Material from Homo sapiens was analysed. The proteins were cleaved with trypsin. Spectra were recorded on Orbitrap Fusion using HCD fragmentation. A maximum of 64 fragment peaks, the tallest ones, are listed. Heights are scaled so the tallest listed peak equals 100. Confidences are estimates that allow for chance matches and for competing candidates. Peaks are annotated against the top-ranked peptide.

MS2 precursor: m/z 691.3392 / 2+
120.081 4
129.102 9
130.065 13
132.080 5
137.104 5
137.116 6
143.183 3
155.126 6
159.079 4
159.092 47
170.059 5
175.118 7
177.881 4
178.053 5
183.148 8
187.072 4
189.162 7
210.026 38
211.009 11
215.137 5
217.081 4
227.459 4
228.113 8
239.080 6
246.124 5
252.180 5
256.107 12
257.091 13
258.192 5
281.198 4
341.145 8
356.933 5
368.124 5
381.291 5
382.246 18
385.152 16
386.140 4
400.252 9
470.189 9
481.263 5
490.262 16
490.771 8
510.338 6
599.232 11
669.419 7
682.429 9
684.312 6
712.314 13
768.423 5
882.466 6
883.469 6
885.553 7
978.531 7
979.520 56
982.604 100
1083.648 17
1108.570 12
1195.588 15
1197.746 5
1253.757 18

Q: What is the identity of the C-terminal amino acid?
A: It is lysine (K).

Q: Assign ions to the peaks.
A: 137.12 -> y1-H2O+; 155.13 -> y1+; 159.09 -> immonium W; 246.12 -> a2+; 256.11 -> b2-H2O+; 341.15 -> internal EPN; 381.29 -> y3+; 385.15 -> b3-H2O+; 470.19 -> internal EPNE; 481.26 -> y8-H2O++; 490.26 -> y8++; 510.34 -> y4+; 599.23 -> internal PNEEE; 712.31 -> internal PNEEEL; 768.42 -> y6+; 882.47 -> y7+; 883.47 -> y7+ 13C; 979.52 -> y8+; 1108.57 -> y9+; 1195.59 -> y10+

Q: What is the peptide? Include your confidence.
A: WSEPNEEELIK(+8) [confident, 99%]

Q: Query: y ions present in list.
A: y1, y3, y4, y6, y7, y8, y9 and y10.

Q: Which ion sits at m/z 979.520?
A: For m/z 979.520, the assignment is y8+: the last 8 residues (PNEEELIK), charge 1+.

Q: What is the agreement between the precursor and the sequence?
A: The calculated m/z equals 691.3399; accordingly, the error equals -1.0 ppm.

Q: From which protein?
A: Flap endonuclease 1 (FEN1, P39748), residues 298 to 308.